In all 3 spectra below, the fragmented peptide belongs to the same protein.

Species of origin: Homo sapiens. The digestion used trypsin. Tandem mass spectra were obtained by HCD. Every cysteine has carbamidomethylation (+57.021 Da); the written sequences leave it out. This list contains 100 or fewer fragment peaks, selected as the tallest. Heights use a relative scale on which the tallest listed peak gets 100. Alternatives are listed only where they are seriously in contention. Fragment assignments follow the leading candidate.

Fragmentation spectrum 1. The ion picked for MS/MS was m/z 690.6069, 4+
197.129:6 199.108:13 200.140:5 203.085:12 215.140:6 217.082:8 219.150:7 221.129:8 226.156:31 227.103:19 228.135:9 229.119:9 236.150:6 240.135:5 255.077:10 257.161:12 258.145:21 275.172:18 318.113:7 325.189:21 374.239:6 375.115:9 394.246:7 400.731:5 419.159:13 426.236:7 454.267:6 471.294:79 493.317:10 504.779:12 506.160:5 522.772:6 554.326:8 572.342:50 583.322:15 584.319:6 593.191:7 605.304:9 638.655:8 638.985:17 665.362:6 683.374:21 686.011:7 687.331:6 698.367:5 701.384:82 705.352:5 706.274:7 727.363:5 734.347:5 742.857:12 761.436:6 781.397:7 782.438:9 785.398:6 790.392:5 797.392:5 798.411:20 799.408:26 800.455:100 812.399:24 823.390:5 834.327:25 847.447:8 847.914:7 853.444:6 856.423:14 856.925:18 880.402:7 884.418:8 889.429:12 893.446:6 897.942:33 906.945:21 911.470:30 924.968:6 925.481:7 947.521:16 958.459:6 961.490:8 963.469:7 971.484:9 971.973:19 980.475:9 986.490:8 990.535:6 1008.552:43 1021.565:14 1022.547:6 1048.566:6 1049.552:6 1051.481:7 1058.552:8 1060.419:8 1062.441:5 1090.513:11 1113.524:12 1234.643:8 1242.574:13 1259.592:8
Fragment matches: y2 +QK at 275.17, y3 +V at 374.24, y4 +P at 471.29, y4 2+ at 236.15, y5 +T at 572.34, y6 +E at 701.38, y7 +V at 800.46, y7 2+ at 400.73, y8 +F at 947.52, y9 +T at 1048.57, y16 2+ at 924.97, y19 2+ +PAV at 1058.55, b2 +AM at 203.09, b3 +D at 318.11, b4 +T at 419.16, b8 at 812.40, b9 +V at 911.47, b11 +SD at 1113.52, b12 +E at 1242.57, b14 2+ +KN at 742.86, b15 2+ +I at 799.41, b16 2+ +N at 856.42, b17 2+ +T at 906.95, b18 2+ +F at 980.48, y2-H2O at 257.16, y2-NH3 at 258.15, y4-NH3 at 454.27, y5-H2O at 554.33, y6-H2O at 683.37, y7-H2O at 782.44, y19-H2O 2+ at 1049.55, b9-H2O at 893.45, b14-NH3 2+ at 734.35, b15-H2O 2+ at 790.39, b16-NH3 2+ at 847.91, b17-H2O 2+ at 897.94, b18-H2O 2+ at 971.48, b18-NH3 2+ at 971.97, internal PV at 197.13, internal TP at 199.11, internal NI-CO at 200.14, internal DT at 217.08, internal PK at 226.16, internal NI at 228.14, internal VE at 229.12, internal PVQ at 325.19, internal PKPA at 394.25, internal TPVQ at 426.24, internal PKPAV at 493.32, b16 2+ 13C at 856.93
Hits:
* AMDTPKPAVSDEKNINTFVETPVQK: very strong

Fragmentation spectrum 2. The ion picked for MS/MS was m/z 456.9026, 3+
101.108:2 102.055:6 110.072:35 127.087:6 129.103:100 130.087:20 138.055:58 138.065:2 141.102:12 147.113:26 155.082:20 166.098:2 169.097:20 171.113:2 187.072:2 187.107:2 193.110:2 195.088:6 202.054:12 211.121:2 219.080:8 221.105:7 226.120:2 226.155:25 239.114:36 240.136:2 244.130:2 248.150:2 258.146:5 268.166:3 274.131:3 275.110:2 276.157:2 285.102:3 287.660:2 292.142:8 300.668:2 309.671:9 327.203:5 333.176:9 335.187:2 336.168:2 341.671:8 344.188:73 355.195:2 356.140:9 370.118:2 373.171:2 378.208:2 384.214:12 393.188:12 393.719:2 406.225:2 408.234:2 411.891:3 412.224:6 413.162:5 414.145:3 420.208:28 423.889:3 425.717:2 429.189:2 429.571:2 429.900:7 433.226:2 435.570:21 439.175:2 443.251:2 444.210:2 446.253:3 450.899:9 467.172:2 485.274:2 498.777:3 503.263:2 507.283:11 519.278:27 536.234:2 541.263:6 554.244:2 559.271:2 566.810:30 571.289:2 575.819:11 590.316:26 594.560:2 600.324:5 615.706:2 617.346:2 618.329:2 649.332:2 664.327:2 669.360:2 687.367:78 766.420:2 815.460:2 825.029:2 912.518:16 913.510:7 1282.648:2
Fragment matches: y1 +K at 147.11, y2 +E at 276.16, y3 +G at 333.18, y4 +S at 420.21, y5 +V at 519.28, y6 +A at 590.32, y7 +P at 687.37, y7 2+ at 344.19, y8 +K at 815.46, y8 2+ at 408.23, y9 +P at 912.52, y10 2+ +T at 507.28, y11 2+ +H at 575.82, y11 3+ at 384.21, y12 2+ +M(+15.99) at 649.33, y12 3+ at 433.23, b2 +AM(+15.99) at 219.08, b3 +H at 356.14, b5 +TP at 554.24, b6 2+ +K at 341.67, b8 2+ +PA at 425.72, y1-H2O at 129.10, y1-NH3 at 130.09, y2-H2O at 258.15, y7-H2O at 669.36, y7-H2O 2+ at 335.19, y10-NH3 2+ at 498.78, y11-H2O 2+ at 566.81, b2-CH4SO at 155.08, b3-CH4SO at 292.14, b4-CH4SO at 393.19, b4-H2O at 439.18, b5-H2O at 536.23, b6-H2O at 664.33, p-CH4SO 3+ at 435.57, p-H2O 3+ at 450.90, internal PA-CO at 141.10, internal PA at 169.10, internal AV at 171.11, internal GE at 187.07, internal VS at 187.11, internal HT-CO at 211.12, internal HT-H2O at 221.11, internal VSG-H2O at 226.12, internal PK at 226.16, internal HT at 239.11, internal VSG at 244.13, internal PAV at 268.17, internal M(+15.99)H at 285.10, internal TPK at 327.20, internal HTP at 336.17, internal PAVS at 355.20, internal VSGE at 373.17, internal PAVSGE at 541.26, imm. K at 101.11, imm. E at 102.06, imm. H at 110.07
Hits:
* AM(+15.99)HTPKPAVSGEK: very strong

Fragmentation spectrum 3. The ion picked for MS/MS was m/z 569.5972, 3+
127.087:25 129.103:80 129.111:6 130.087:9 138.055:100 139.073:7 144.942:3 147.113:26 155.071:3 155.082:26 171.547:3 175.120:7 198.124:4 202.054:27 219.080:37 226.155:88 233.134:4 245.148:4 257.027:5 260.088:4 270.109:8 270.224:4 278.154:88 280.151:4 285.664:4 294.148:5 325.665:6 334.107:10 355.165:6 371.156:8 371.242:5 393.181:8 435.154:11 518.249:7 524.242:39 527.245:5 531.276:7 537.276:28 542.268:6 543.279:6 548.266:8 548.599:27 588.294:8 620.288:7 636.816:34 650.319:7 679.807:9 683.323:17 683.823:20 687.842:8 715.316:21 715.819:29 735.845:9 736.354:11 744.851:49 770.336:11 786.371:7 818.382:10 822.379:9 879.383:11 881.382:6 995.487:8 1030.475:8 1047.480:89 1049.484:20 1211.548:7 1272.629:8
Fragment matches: y1 +K at 147.11, y2 +M at 278.15, y3 +D at 393.18, y5 +EK at 650.32, y5 2+ at 325.67, y7 +GD at 822.38, y8 +G at 879.38, y10 +PA at 1047.48, y10 2+ at 524.24, y11 2+ +K at 588.29, y12 +P at 1272.63, y12 2+ at 636.82, y14 2+ +DT at 744.85, y15 2+ +M(+15.99) at 818.38, b2 +AM(+15.99) at 219.08, b3 +D at 334.11, b4 +T at 435.15, b14 2+ at 715.32, y1-H2O at 129.10, y1-NH3 at 130.09, y14-H2O 2+ at 735.85, y14-NH3 2+ at 736.35, y15-CH4SO 2+ at 786.37, b2-CH4SO at 155.08, b3-CH4SO at 270.11, b4-CH4SO at 371.16, p-CH4SO 3+ at 548.27, internal PK at 226.16, b14 2+ 13C at 715.82
Hits:
* AM(+15.99)DTPKPAGGDEKDMK: very strong

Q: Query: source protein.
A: Proliferation marker protein Ki-67 (MKI67, P46013).